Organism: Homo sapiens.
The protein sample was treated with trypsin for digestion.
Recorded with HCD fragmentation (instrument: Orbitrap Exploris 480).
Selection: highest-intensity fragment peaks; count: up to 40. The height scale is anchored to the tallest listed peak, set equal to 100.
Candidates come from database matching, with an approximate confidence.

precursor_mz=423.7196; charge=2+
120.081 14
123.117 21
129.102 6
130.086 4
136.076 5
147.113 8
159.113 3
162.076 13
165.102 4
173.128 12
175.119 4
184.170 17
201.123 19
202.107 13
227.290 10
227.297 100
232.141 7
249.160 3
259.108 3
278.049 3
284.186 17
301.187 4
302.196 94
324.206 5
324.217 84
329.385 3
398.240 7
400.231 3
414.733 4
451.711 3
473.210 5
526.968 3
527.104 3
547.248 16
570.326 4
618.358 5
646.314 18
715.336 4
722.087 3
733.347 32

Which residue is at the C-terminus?
Arginine, symbol R.

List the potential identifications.
ISVAEDGR, probability 0.98

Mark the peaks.
y7 (733.347) | b2 (201.123) | y6 (646.314) | y5 (547.248) | a2 (173.128) | y2 (232.141) | y1 (175.119) | y7-H2O (715.336)

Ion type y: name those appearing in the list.
y1, y2, y5, y6 and y7.